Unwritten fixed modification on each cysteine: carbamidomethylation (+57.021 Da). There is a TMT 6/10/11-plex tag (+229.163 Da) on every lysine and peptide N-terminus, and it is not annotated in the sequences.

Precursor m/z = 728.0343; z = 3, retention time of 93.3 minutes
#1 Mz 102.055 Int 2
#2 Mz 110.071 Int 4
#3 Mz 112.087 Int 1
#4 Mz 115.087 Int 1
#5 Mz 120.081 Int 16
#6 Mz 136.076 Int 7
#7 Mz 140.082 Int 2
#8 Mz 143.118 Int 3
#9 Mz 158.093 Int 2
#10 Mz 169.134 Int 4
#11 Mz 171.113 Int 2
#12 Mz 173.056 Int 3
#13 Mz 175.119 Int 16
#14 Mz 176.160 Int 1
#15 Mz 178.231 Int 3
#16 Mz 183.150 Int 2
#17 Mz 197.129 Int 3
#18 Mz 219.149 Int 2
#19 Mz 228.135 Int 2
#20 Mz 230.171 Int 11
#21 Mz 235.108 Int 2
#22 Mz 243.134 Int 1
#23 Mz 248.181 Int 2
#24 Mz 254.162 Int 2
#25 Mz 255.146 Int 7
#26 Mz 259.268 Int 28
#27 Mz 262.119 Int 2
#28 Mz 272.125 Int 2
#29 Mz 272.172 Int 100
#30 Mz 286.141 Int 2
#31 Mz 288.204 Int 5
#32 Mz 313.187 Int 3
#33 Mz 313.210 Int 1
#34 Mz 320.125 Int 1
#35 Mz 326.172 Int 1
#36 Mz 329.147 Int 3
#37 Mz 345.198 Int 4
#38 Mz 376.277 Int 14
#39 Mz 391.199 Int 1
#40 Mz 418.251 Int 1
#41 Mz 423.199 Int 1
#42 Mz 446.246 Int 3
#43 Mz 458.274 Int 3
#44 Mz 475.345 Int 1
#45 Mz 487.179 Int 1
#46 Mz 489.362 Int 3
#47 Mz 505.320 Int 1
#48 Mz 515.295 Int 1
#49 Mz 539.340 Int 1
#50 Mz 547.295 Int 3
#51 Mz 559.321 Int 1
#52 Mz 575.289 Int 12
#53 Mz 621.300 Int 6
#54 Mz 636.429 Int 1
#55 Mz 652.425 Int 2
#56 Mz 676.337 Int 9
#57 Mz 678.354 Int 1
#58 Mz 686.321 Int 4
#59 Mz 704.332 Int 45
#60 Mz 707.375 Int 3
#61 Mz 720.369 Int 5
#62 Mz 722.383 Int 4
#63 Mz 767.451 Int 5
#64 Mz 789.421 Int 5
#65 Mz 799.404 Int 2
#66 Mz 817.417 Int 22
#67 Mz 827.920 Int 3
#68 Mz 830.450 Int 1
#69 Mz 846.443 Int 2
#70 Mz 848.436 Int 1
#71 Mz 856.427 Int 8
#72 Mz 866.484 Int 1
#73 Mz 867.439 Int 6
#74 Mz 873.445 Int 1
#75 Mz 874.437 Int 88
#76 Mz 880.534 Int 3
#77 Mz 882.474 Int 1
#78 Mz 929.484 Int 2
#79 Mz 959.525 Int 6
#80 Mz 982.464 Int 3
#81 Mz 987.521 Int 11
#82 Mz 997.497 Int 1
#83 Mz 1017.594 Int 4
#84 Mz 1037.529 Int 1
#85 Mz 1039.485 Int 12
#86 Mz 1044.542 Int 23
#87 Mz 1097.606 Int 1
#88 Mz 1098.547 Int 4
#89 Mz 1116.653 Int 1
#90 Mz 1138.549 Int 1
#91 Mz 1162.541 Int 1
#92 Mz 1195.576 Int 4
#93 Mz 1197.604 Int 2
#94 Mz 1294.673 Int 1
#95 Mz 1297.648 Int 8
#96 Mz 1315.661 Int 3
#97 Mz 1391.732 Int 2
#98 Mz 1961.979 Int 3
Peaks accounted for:
y1: 175.119
y2: 272.172
y5: 621.300
y6: 720.369
y7: 867.439
y8: 982.464
y9: 1039.485
y10: 1138.549
y11: 1195.576
b1: 345.198
b2: 446.246
b3: 575.289
b4: 704.332
b5: 817.417
b6: 874.437
b7: 987.521
b8: 1044.542
b11: 1315.661
y1-NH3: 158.093
y2-H2O: 254.162
y2-NH3: 255.146
b4-H2O: 686.321
b5-H2O: 799.404
b6-H2O: 856.427
b11-H2O: 1297.648
a2: 418.251
a3: 547.295
a4: 676.337
a5: 789.421
a6: 846.443
a7: 959.525
int. LG-CO: 143.118
int. LG: 171.113
int. GD: 173.056
int. GIG: 228.135
int. SF: 235.108
int. EL: 243.134
int. VGD: 272.125
int. GDF: 320.125
int. GVGD: 329.147
immonium E: 102.055
immonium R-NH3: 112.087
immonium F: 120.081
cleaved tag: 230.171
Match: DTEELGIGVGDFVSFDPR 99%
PTMs: only the fixed ones
Elemental formula: C94[13C]4H149N22[15N]O33
Calculated monoisotopic mass: 2181.0793 Da
Mass error: +0.8 ppm
Matched intensity: 75%
Bonds covered: 15 of 17
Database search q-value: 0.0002
From protein: Putative aminopeptidase YhfE (yhfE, O07603)
Protein positions: 153-170
Residues whose order the peaks leave open: S14-D16

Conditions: In terms of species, the sample is from Bacillus subtilis PY79. Experimental condition: strain: PY79; material: mature spores; extract: high pH reversed-phase peptide fraction; fraction: 2. The enzyme used for digestion was trypsin. Instrument | Orbitrap Fusion.